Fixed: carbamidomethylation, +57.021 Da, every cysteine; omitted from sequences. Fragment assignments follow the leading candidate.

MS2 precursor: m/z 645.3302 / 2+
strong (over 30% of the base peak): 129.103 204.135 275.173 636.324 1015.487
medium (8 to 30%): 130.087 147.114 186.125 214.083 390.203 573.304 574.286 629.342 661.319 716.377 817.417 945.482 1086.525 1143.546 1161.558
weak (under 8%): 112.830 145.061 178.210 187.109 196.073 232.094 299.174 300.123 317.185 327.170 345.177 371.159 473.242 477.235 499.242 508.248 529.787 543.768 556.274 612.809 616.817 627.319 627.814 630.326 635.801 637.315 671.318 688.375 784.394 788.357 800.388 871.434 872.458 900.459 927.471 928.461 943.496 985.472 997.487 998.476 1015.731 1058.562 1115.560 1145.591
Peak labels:
147.114,y1+ +K
204.135,y2+ +G
275.173,y3+ +A
390.203,y4+ +D
477.235,y5+ +S
574.286,y6+ +P
661.319,y7+ +S
817.417,y8+ +R
945.482,y9+ +Q
1058.562,y10+ +L
529.787,y10++
1145.591,y11+ +S
573.304,y11++
616.817,y12++ +S
145.061,b2+ +GS
232.094,b3+ +S
345.177,b4+ +L
473.242,b5+ +Q
629.342,b6+ +R
716.377,b7+ +S
900.459,b9+ +PS
1015.487,b10+ +D
508.248,b10++
1086.525,b11+ +A
543.768,b11++
1143.546,b12+ +G
129.103,y1-H2O+
130.087,y1-NH3+
186.125,y2-H2O+
187.109,y2-NH3+
556.274,y6-H2O+
800.388,y8-NH3+
927.471,y9-H2O+
928.461,y9-NH3+
214.083,b3-H2O+
327.170,b4-H2O+
997.487,b10-H2O+
499.242,b10-H2O++
317.185,a4+
688.375,a7+
872.458,a9+
1115.560,a12+
636.324,prec-H2O++
300.123,int. PSD
371.159,int. PSDA
998.476,b10-H2O+ isotope
What it could be:
#1 GSSLQRSPSDAGK, probability 0.99
Modifications: none
Molecular formula: C51H88N18O21
Monoisotopic mass: 1288.6371 Da
Neutral mass: 1288.646 Da
Order not shown by the fragments: none

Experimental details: The sample: run type: standard; material: synthetic tryptic peptide pool. The peptide ions were fragmented by HCD; the mass spectrometer was Orbitrap Fusion ETD. Material: synthetic peptides.